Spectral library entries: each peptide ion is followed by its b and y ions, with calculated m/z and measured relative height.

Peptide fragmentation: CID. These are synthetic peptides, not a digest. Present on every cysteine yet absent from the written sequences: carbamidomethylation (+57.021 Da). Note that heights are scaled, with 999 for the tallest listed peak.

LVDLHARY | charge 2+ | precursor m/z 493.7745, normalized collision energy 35
182.081	70	y1+
213.160	190	b2+
273.643	200	y4++
328.187	410	b3+
330.185	210	y5++
338.182	160	y2+
387.698	999	y6++
403.238	699	b7++
409.219	460	y3+
437.233	280	y7++
441.271	60	b4+
546.278	759	y4+
578.330	160	b5+
649.367	70	b6+
659.362	290	y5+
774.389	989	y6+
805.468	40	b7+
873.458	40	y7+

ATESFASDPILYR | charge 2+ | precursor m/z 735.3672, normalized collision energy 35
302.135	30	b3+
338.182	100	y2+
389.167	70	b4+
451.266	90	y3+
536.235	160	b5+
541.287	10	y9++
564.350	20	y4+
584.803	50	y10++
607.272	90	b6+
649.325	200	y11++
661.403	310	y5+
694.304	50	b7+
699.849	60	y12++
776.430	180	y6+
809.331	160	b8+
863.462	549	y7+
906.384	20	b9+
934.499	999	y8+
1019.468	70	b10+
1081.568	250	y9+
1132.552	70	b11+
1168.600	170	y10+
1295.615	50	b12+
1297.642	20	y11+

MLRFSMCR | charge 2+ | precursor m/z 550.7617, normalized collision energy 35
175.119	202	y1+
245.132	139	b2+
274.654	13	b4++
277.115	38	y4++
318.170	152	b5++
335.150	114	y2+
350.649	25	y5++
383.691	63	b6++
401.233	316	b3+
428.699	152	y6++
463.706	51	b7++
466.190	190	y3+
485.241	164	y7++
553.222	13	y4+
635.333	164	b5+
700.291	999	y5+
766.374	519	b6+
856.392	25	y6+
926.405	367	b7+

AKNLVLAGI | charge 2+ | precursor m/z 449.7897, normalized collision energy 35
132.102	50	y1+
189.123	250	y2+
200.139	30	b2+
260.160	220	y3+
314.182	10	b3+
355.732	40	b7++
373.245	959	y4+
384.242	130	b8++
414.271	10	y8++
427.266	410	b4+
472.313	280	y5+
526.335	999	b5+
585.397	10	y6+
639.419	380	b6+
699.440	60	y7+
710.456	450	b7+
767.477	170	b8+

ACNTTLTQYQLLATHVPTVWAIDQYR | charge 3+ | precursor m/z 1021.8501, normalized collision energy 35
447.166	20	b4+
466.241	40	y3+
548.213	30	b5+
576.296	10	y9++
581.268	40	y4+
624.822	60	y10++
661.297	40	b6+
674.356	30	y11++
694.352	50	y5+
742.886	20	y12++
762.345	40	b7+
765.389	70	y6+
793.410	60	y13++
828.928	140	y14++
858.922	50	b15++
885.470	110	y15++
890.404	130	b8+
908.457	110	b16++
942.012	70	y16++
951.468	90	y7+
956.983	50	b17++
1006.042	60	y17++
1007.507	80	b18++
1050.537	30	y8+
1053.467	20	b9+
1057.041	40	b19++
1087.573	260	y18++
1150.081	10	b20++
1151.584	240	y9+
1181.526	20	b10+
1185.599	50	b21++
1202.126	999	y20++
1242.141	20	b22++
1248.637	350	y10+
1258.668	629	y21++
1294.610	40	b11+
1299.655	50	b23++
1309.192	460	y22++
1347.706	40	y11+
1359.716	190	y23++
1363.684	20	b24++
1407.694	130	b12+
1416.738	170	y24++
1445.216	20	b25++
1478.731	20	b13+
1484.765	20	y12+
1585.812	10	y13+
1656.849	10	y14+

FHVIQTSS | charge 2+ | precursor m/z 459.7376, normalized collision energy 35
193.082	134	y2+
285.135	45	b2+
294.130	209	y3+
313.176	15	b5++
363.700	45	b6++
384.203	134	b3+
386.203	134	y7++
407.216	999	b7++
422.188	179	y4+
497.287	239	b4+
535.272	60	y5+
625.346	418	b5+
634.341	15	y6+
726.393	343	b6+
813.425	373	b7+

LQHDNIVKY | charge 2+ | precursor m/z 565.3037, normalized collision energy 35
182.081	37	y1+
242.150	130	b2+
310.176	296	y2+
361.185	37	b6++
376.203	37	y6++
379.209	55	b3+
409.245	92	y3+
444.732	444	y7++
474.767	296	b8++
494.236	74	b4+
508.762	37	y8++
608.279	37	b5+
636.372	92	y5+
721.363	222	b6+
751.398	111	y6+
820.431	999	b7+
888.457	518	y7+
948.526	55	b8+

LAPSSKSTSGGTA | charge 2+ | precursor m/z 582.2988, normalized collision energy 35
490.238	999	y11++
525.757	10	y12++
537.775	20	b12++
979.469	40	y11+

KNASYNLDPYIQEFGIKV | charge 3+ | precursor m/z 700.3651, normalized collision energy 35
246.181	90	y2+
416.287	20	y4+
453.719	60	b8++
467.274	20	y8++
502.246	10	b9++
563.355	20	y5+
564.278	20	b5+
583.777	60	b10++
597.332	210	y10++
640.320	80	b11++
654.845	50	y11++
678.321	70	b6+
692.398	60	y6+
768.870	50	b13++
791.405	30	b7+
820.456	60	y7+
842.404	50	b14++
849.940	10	y14++
870.915	70	b15++
906.432	130	b8+
927.457	999	b16++
928.975	360	y16++
933.540	20	y8+
991.505	220	b17++
1166.548	10	b10+
1193.656	40	y10+

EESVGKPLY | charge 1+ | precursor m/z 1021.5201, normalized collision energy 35
346.124	100	b3+
392.218	280	y3+
445.193	250	b4+
502.214	360	b5+
520.313	220	y4+
577.334	629	y5+
630.309	669	b6+
676.403	240	y6+
727.362	150	b7+
763.435	939	y7+
840.446	999	b8+
892.477	420	y8+

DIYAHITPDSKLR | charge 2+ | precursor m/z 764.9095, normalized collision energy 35
288.203	21	y2+
358.208	31	y6++
392.182	93	b3+
407.708	31	b7++
416.298	21	y3+
456.235	21	b8++
463.219	62	b4+
465.274	10	y8++
503.330	288	y4+
513.748	62	b9++
533.804	206	y9++
569.322	144	y10++
600.278	381	b5+
618.357	144	y5+
621.312	21	b11++
650.854	196	y11++
677.854	82	b12++
707.396	268	y12++
713.362	494	b6+
715.410	484	y6+
814.409	185	b7+
816.457	999	y7+
911.462	31	b8+
929.541	474	y8+
1026.489	134	b9+
1066.600	299	y9+
1137.637	51	y10+
1300.701	10	y11+
1354.700	41	b12+

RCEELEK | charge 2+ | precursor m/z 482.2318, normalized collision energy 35
147.113	130	y1+
276.155	60	y2+
288.116	10	b4++
317.139	20	b2+
344.658	10	b5++
389.239	240	y3+
404.181	100	y6++
409.179	20	b6++
446.182	200	b3+
518.282	90	y4+
575.224	559	b4+
647.325	10	y5+
688.308	509	b5+
807.355	30	y6+
817.351	999	b6+

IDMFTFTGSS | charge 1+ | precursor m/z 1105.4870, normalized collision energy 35
498.219	135	y5+
507.227	38	b4+
599.267	288	y6+
608.275	115	b5+
746.336	96	y7+
755.343	768	b6+
856.391	423	b7+
877.376	442	y8+
913.412	672	b8+
1000.444	999	b9+

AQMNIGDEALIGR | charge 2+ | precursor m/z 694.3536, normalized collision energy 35
200.103	39	b2+
232.140	157	y2+
331.143	78	b3+
345.224	215	y3+
415.722	20	y8++
445.186	59	b4+
458.309	118	y4+
529.346	157	y5+
558.270	372	b5+
594.806	157	y11++
615.292	98	b6+
658.388	235	y6+
730.319	39	b7+
773.415	98	y7+
830.437	999	y8+
859.361	59	b8+
930.399	59	b9+
943.521	196	y9+
1043.483	157	b10+
1057.564	255	y10+
1156.567	313	b11+
1188.604	294	y11+
1213.588	39	b12+